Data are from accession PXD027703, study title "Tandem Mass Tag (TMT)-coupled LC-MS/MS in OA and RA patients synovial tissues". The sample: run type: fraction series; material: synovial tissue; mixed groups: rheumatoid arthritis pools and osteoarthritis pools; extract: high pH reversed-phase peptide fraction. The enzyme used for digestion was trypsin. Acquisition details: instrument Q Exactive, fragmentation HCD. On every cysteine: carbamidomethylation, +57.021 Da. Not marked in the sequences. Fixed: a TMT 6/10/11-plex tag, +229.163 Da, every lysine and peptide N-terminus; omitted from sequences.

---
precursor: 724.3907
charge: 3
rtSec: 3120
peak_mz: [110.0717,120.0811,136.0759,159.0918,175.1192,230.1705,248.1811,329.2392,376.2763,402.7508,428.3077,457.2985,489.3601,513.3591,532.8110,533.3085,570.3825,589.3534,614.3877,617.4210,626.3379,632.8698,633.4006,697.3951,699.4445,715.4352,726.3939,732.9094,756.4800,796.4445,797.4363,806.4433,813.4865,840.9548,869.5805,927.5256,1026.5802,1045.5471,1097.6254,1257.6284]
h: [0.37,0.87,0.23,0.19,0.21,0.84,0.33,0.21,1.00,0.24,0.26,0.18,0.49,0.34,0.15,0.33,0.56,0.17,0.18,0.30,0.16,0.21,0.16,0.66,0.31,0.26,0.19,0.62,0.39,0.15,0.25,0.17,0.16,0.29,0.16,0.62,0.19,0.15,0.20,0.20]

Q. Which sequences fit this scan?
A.
* VVWTAQPDTFAYFQLR (prob. 99%)

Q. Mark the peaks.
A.
* 120.0811 = imm F
* 136.0759 = imm Y
* 159.0918 = imm W
* 175.1192 = y1
* 230.1705 = whole tag
* 329.2392 = b1
* 428.3077 = b2
* 614.3877 = b3
* 715.4352 = b4
* 726.3939 = y5
* 797.4363 = y6
* 1045.5471 = y8
* 1257.6284 = y10
Probably mixed in: LGIWGGNVALDNLQIK, 3+, precursor 723.76. Ions: y1 376.2763, y2 489.3601, b3 513.3591, y3 617.4210, b4 699.4445, b6 813.4865, b7 927.5256, b9 1097.6254